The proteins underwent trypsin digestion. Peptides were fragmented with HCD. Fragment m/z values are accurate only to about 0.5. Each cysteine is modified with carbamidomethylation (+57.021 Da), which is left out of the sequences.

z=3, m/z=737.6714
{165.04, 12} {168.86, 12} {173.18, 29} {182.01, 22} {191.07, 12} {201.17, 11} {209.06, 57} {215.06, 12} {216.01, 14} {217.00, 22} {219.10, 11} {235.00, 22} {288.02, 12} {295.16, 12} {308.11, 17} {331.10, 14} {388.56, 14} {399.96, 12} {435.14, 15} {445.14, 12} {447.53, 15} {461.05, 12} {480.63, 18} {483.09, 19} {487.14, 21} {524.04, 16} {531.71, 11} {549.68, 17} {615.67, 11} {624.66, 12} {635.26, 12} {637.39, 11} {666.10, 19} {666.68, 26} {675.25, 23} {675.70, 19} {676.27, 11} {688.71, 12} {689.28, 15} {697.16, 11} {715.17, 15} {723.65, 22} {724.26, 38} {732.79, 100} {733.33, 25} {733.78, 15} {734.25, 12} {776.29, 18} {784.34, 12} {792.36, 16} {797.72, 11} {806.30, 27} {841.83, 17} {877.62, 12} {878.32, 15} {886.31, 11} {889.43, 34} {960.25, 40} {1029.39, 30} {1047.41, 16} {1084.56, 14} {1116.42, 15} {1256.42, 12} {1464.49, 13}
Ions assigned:
| m/z | ion |
|---|---|
| 182.01 | y(1) |
| 191.07 | b(2)-H2O |
| 209.06 | b(2) |
| 295.16 | y(2) |
| 308.11 | b(3) |
| 388.56 | b(7)²⁺ |
| 445.14 | b(8)²⁺ |
| 480.63 | b(9)²⁺ |
| 624.66 | b(12)²⁺ |
| 675.25 | b(6) |
| 724.26 | b(14)-H2O²⁺ or b(14)-NH3²⁺ |
| 732.79 | b(14)²⁺ |
| 776.29 | b(7) |
| 806.30 | b(15)²⁺ |
| 841.83 | b(16)²⁺ |
| 889.43 | b(8) |
| 960.25 | b(9) |
| 1029.39 | b(10)-H2O |
| 1047.41 | b(10) |
| 1464.49 | b(14) |
Ranked matches: {"AHVDDHTLASSNTDFAFSLY": "99%"}
PTMs: none; Molecular formula: C98H139N25O34; Theoretical neutral mass: 2209.9916 Da; Matched intensity: 45%; Backbone bonds with an ion: 13 of 19; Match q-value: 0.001; Neutral mass: 2209.992 Da; Stretches of unproven order: A1-H2, D4-H6, S11-N12, T13-D14, F17-S18